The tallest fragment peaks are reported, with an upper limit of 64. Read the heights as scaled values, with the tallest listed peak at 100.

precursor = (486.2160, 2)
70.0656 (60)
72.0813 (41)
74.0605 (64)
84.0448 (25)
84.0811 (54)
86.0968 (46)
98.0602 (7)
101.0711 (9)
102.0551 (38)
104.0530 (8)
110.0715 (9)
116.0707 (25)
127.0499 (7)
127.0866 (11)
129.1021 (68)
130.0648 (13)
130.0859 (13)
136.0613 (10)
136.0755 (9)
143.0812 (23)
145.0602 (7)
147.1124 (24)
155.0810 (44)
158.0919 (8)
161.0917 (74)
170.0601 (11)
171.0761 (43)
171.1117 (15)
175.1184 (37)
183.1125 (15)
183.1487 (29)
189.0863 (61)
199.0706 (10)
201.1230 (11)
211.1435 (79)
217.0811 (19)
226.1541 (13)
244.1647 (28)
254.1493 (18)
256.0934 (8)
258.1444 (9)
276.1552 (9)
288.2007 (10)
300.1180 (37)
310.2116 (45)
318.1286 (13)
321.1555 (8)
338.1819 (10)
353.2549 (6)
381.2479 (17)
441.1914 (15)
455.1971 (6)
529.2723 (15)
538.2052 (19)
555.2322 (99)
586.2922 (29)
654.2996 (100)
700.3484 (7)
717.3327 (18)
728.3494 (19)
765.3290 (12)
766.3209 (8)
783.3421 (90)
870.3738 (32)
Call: TSEAMYNR
Confidence: 95%
Not ruled out: none close
Elemental formula: C39H62N12O15S | Mass error: -0.4 ppm | Explained intensity: 38% | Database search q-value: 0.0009 | Measured neutral mass: 970.417 Da
Matched peaks: 175.1184 y1, 654.2996 y5, 783.3421 y6, 870.3738 y7, 189.0863 b2, 318.1286 b3, 158.0919 y1-NH3, 765.3290 y6-H2O, 766.3209 y6-NH3, 171.0761 b2-H2O, 300.1180 b3-H2O, 74.0605 a1, 161.0917 a2, 84.0448 imm. E-H2O, 102.0551 imm. E, 104.0530 imm. M, 136.0755 imm. Y

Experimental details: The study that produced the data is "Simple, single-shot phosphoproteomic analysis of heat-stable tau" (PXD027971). Organisms in this study: Macaca mulatta and Rattus norvegicus. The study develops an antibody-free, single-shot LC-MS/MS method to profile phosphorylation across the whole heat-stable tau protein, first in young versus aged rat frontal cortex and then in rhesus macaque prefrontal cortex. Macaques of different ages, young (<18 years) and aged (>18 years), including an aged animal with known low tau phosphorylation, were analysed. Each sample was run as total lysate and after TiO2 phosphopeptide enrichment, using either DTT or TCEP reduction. The sample: material: dorsolateral prefrontal cortex; time: 19.5 years of age; age group: aged, low tau phosphorylation; extract: heat-stable fraction, total lysate (unenriched). Enzyme: trypsin. Instrument of acquisition: Q Exactive.